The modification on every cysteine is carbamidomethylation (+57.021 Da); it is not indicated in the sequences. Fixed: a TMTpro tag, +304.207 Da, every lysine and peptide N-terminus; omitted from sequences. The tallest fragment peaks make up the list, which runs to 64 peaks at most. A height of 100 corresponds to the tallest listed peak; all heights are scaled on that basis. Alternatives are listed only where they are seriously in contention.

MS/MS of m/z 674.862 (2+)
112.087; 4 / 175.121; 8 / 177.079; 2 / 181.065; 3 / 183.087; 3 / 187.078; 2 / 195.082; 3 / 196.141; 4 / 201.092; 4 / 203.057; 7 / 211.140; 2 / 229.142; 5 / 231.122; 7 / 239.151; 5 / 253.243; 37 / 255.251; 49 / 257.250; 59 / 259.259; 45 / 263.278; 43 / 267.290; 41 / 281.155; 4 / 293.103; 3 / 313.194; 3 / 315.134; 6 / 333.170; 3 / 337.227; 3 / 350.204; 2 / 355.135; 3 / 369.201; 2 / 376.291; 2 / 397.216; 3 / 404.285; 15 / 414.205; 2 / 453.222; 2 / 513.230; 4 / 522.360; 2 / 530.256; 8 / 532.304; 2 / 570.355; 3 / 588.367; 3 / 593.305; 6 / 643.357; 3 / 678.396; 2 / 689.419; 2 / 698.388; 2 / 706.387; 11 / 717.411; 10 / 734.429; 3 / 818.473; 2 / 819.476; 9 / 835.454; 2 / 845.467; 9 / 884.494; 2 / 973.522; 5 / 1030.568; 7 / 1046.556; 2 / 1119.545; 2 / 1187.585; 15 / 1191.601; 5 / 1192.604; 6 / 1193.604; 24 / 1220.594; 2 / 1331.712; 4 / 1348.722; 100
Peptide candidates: {"CQILPEER": "fairly confident, 90%"}
Elemental formula: C51[13C]7H98N14[15N]2O18S | Theoretical neutral mass: 1347.7141 Da | Matched intensity: 24% | Backbone bonds with an ion: 5 of 7 | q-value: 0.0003 | Measured neutral mass: 1347.709 Da
Matched peaks:
ion	m/z
R-NH3 immonium	112.087
y(1)	175.121
y(4)-NH3	513.230
y(4)	530.256
b(2)	593.305
a(3)	678.396
b(3)	706.387
b(4)	819.476
y(7)	884.494
prec	1348.722

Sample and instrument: Biological source: Cricetulus griseus. Conditions of this sample: run type: fraction series; strain: CHO-K1 GS; material: cells; extract: tryptic peptides, high pH reversed-phase fraction; fraction: fraction 1. Protein digestion was performed with trypsin. What were the spectra measured on? timsTOF Pro.